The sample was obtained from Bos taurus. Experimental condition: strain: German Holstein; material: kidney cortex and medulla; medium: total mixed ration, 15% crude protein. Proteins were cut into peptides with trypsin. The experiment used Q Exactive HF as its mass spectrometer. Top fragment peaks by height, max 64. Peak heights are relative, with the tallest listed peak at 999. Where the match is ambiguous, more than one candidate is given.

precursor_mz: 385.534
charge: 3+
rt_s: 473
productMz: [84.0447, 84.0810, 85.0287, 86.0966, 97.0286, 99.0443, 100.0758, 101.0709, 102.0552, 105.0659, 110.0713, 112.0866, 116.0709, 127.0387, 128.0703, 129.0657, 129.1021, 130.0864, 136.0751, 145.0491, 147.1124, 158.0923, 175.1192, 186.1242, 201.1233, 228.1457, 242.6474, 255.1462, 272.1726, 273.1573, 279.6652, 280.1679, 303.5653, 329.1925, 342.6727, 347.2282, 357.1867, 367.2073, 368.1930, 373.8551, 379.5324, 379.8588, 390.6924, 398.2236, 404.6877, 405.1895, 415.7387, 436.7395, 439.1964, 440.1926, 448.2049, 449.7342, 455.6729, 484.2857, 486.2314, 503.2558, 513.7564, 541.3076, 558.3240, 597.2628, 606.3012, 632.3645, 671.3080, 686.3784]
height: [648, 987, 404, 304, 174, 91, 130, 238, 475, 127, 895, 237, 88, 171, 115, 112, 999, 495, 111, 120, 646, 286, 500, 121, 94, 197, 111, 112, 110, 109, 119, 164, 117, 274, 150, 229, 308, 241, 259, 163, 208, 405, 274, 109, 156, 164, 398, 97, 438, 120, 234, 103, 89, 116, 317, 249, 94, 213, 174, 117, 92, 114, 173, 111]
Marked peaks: 84.04 (immonium E-H2O), 84.08 (immonium K-NH3), 86.10 (immonium L/I), 101.07 (immonium Q), 102.06 (immonium E), 110.07 (immonium H), 112.09 (immonium R-NH3), 129.10 (y1-H2O), 130.09 (y1-NH3), 147.11 (y1), 228.15 (b2), 242.65 (y4^2), 329.19 (a3), 347.23 (y3), 357.19 (b3), 379.53 (parent-H2O^3), 379.86 (parent-NH3^3), 404.69 (b7^2), 405.19 (b7^2 isotope), 439.20 (b8-H2O^2), 448.20 (b8^2), 484.29 (y4), 486.23 (b4), 541.31 (y5), 597.26 (b5-NH3), 671.31 (b6)
Leading candidate: RAEEQGHSLK [very high, 99%]
Modifications: none
Calculated mass: 1153.5840 Da
Bond coverage: 8 of 9
Order taken from the database: R1-A2